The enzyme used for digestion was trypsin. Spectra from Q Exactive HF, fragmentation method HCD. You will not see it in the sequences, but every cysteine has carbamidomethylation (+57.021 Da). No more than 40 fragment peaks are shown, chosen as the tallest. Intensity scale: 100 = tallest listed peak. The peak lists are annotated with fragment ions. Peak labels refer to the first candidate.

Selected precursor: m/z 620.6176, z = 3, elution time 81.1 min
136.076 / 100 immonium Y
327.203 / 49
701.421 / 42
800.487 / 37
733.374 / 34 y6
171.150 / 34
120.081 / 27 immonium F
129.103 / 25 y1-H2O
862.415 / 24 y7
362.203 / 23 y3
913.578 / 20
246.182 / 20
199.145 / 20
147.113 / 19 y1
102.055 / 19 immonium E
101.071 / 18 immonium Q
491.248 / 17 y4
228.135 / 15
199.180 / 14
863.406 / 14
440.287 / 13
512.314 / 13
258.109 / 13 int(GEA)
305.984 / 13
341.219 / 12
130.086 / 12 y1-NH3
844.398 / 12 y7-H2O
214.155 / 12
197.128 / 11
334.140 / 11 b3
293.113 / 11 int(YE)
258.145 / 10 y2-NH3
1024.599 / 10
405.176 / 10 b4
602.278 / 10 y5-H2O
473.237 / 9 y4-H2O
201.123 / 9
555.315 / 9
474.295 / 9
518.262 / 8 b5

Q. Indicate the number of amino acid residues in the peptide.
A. Length: 16 residues.

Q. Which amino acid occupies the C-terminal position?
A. Lysine (K)

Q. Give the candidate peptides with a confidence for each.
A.
  FGEALMDAYELEESQK - almost certain, 99%
Probably mixed in: VVQIVGAVLDVK, 2+, precursor 620.39. Ions: b2 199.145, y2 246.182, b3 327.203, b4 440.287, y4 474.295, y7 701.421, y8 800.487, y9 913.578